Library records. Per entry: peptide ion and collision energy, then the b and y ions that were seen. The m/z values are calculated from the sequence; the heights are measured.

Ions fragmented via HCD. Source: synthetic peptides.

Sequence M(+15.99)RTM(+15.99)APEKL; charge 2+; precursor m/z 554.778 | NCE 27
    132.102 = 3 [y1]
    260.197 = 34 [y2]
    304.144 = 2 [b2]
    312.136 = 7 [b5 2+]
    360.662 = 5 [b6 2+]
    425.183 = 4 [b7 2+]
    486.292 = 16 [y4]
    489.231 = 12 [b8 2+]
    552.227 = 8 [b4]
    557.329 = 4 [y5]
    623.264 = 62 [b5]
    720.317 = 2 [b6]
    849.359 = 100 [b7]
    977.454 = 6 [b8]

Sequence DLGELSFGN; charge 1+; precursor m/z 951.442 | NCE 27
    133.061 = 9 [y1]
    190.082 = 17 [y2]
    229.118 = 18 [b2]
    286.140 = 14 [b3]
    337.151 = 26 [y3]
    415.182 = 82 [b4]
    424.183 = 69 [y4]
    528.266 = 84 [b5]
    537.267 = 54 [y5]
    615.298 = 100 [b6]
    723.331 = 34 [y7]
    762.367 = 68 [b7]
    819.388 = 53 [b8]

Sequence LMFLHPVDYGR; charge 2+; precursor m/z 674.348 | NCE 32
    175.119 = 35 [y1]
    245.132 = 31 [b2]
    353.680 = 3 [y6 2+]
    392.200 = 29 [b3]
    395.204 = 34 [y3]
    422.209 = 21 [y7 2+]
    478.751 = 3 [y8 2+]
    552.285 = 9 [y9 2+]
    558.781 = 3 [b9 2+]
    609.299 = 4 [y5]
    617.805 = 6 [y10 2+]
    642.343 = 10 [b5]
    706.352 = 100 [y6]
    843.411 = 33 [y7]
    953.491 = 3 [b8]
    956.495 = 10 [y8]
    1103.563 = 10 [y9]

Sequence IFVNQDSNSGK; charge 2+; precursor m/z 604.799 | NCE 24
    147.113 = 1 [y1]
    204.134 = 4 [y2]
    261.160 = 100 [b2]
    291.166 = 5 [y3]
    360.228 = 18 [b3]
    368.167 = 1 [y7 2+]
    405.209 = 3 [y4]
    425.188 = 5 [y8 2+]
    474.271 = 5 [b4]
    474.723 = 26 [y9 2+]
    492.241 = 9 [y5]
    548.257 = 26 [y10 2+]
    602.330 = 4 [b5]
    607.268 = 21 [y6]
    717.357 = 2 [b6]
    735.327 = 17 [y7]
    804.389 = 1 [b7]
    849.370 = 73 [y8]
    918.432 = 1 [b8]
    948.438 = 94 [y9]
    1005.464 = 1 [b9]
    1062.485 = 1 [b10]
    1095.506 = 14 [y10]

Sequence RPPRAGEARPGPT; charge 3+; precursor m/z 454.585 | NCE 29
    217.118 = 22 [y2]
    254.161 = 25 [b2]
    274.140 = 3 [y3]
    371.193 = 16 [y4]
    382.712 = 12 [b7 2+]
    496.281 = 14 [b9 2+]
    527.294 = 3 [y5]
    554.797 = 15 [y11 2+]
    598.331 = 20 [y6]
    603.323 = 100 [y12 2+]
    621.844 = 3 [b12 2+]
    727.373 = 5 [y7]
    784.395 = 6 [y8]
    855.432 = 8 [y9]

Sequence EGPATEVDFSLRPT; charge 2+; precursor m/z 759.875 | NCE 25
    187.071 = 4 [b2]
    217.118 = 74 [y2]
    284.124 = 14 [b3]
    355.161 = 17 [b4]
    373.219 = 38 [y3]
    456.209 = 20 [b5]
    486.303 = 16 [y4]
    573.336 = 42 [y5]
    582.798 = 3 [y10 2+]
    585.251 = 17 [b6]
    651.820 = 29 [b12 2+]
    666.843 = 100 [y12 2+]
    684.320 = 16 [b7]
    695.354 = 13 [y13 2+]
    700.346 = 4 [b13 2+]
    720.404 = 45 [y6]
    799.347 = 9 [b8]
    835.431 = 95 [y7]
    934.499 = 81 [y8]
    946.415 = 6 [b9]
    1033.447 = 4 [b10]
    1063.542 = 95 [y9]
    1164.589 = 72 [y10]
    1235.627 = 12 [y11]
    1302.632 = 25 [b12]
    1332.679 = 3 [y12]